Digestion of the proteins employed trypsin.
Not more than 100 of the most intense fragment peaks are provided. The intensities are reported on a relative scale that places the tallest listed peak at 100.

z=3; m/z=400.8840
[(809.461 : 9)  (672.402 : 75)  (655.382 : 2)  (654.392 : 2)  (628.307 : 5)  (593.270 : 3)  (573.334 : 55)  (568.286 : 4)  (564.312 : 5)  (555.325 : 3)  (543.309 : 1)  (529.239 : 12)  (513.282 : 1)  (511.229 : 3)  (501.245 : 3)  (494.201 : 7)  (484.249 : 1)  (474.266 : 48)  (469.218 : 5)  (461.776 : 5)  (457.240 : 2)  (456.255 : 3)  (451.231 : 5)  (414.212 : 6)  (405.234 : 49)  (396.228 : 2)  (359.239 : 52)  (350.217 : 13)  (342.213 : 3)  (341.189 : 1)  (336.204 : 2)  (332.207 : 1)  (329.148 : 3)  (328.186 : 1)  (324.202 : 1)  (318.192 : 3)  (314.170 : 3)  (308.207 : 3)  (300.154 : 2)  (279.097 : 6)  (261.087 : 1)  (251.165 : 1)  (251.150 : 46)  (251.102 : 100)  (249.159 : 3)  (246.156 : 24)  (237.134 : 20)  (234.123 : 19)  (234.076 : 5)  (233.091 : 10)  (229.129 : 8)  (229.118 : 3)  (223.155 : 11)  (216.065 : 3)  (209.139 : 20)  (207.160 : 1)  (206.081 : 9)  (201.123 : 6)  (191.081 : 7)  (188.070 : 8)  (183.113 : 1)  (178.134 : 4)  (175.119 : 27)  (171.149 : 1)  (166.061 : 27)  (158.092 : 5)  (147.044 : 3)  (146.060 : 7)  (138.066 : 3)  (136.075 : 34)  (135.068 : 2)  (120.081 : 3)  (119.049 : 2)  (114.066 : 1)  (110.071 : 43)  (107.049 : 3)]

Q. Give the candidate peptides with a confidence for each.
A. DYIHVVDLAR (almost certain, 99%)

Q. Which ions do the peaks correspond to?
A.
251.102 → a2
672.402 → y6
573.334 → y5
359.239 → y3
405.234 → y7++
474.266 → y4
251.150 → int(IH)
110.071 → immonium H
136.075 → immonium Y
175.119 → y1
246.156 → y2
209.139 → int(HV-CO)
237.134 → int(HV)
350.217 → int(IHV)
529.239 → b4
223.155 → int(IH-CO)
809.461 → y7
229.129 → y2-NH3
201.123 → int(DL-CO)
414.212 → int(YIH)
279.097 → b2
158.092 → y1-NH3
451.231 → int(HVVD)
461.776 → y8++
628.307 → b5
342.213 → y3-NH3
511.229 → b4-H2O
314.170 → int(VVD)
229.118 → int(DL)
501.245 → a4
456.255 → y4-H2O
555.325 → y5-H2O
655.382 → y6-NH3
457.240 → y4-NH3
396.228 → y7-H2O++
300.154 → int(DLA)
654.392 → y6-H2O
336.204 → int(HVV)
261.087 → b2-H2O
328.186 → int(VDL)
513.282 → int(YIHV)
543.309 → y9++

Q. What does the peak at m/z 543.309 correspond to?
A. m/z 543.309 = y9++; the last 9 residues (YIHVVDLAR), charge 2+.

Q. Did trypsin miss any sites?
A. None.

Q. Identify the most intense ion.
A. m/z 251.102 is due to a2, that is, the first 2 residues (DY), charge 1+, minus CO.